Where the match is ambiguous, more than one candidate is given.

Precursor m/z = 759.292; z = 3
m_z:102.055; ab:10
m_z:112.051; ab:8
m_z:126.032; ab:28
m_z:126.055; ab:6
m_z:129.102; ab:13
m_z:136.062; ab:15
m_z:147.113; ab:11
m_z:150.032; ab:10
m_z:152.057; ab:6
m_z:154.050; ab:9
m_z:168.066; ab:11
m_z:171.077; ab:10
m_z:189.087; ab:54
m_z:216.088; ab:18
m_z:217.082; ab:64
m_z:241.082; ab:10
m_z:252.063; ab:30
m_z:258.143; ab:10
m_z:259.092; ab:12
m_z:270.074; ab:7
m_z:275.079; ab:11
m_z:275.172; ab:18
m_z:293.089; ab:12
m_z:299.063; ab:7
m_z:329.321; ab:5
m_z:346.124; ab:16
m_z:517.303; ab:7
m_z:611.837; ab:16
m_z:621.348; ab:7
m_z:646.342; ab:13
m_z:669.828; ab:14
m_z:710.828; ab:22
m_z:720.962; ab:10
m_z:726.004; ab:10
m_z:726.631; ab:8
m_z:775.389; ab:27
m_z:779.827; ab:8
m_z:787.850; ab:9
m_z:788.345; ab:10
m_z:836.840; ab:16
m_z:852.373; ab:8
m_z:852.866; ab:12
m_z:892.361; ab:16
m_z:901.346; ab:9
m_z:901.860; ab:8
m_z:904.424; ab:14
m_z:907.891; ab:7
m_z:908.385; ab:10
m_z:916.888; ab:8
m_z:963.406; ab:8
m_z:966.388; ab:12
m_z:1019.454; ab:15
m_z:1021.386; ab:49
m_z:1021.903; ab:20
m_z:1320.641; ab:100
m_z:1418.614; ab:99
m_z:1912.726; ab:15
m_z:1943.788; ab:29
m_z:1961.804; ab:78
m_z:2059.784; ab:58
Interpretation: SEEEEDKNS[+79.9663]EDEEEEIQK
Assignment confidence: confident
Calculated monoisotopic mass: 2274.8537 Da | Bonds covered: 11 of 17 | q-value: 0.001 | Observed mass: 2274.854 Da | Residues whose order the peaks leave open: S1-E2, D6-E10, E15-I16
Fragment ions: 102.055: immonium E, 129.102: y1-H2O, 147.113: y1, 189.087: a2, 217.082: b2, 241.082: int EE-H2O, 258.143: y2-NH3, 259.092: int EE, 275.172: y2, 346.124: b3, 517.303: y4, 646.342: y5, 726.631: precursor-H3PO4+++, 775.389: y6, 787.850: y13-H3PO4++, 788.345: y13-H3PO4++ isotope, 836.840: y13++, 852.373: y14-H3PO4++, 901.346: y14++, 904.424: y7, 916.888: y15-H3PO4++, 1019.454: y8, 1021.386: y16-H2O++, 1912.726: y15-H2O, 1961.804: y16-H3PO4, 2059.784: y16

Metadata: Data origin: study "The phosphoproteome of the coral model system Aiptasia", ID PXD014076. Sampled organism(s): Exaiptasia diaphana. Urea lysis, FASP trypsin/Lys-C digestion, high pH reversed-phase fractionation, TiO2 phosphopeptide enrichment, nanoLC on C18 with Q Exactive HF (DDA) or Orbitrap Fusion Lumos (DIA). Conditions of this sample: material: whole anemones; extract: TiO2 phosphopeptide enrichment after high pH fractionation. The protease here was trypsin. Note that fragments of known charge are reported as if singly charged.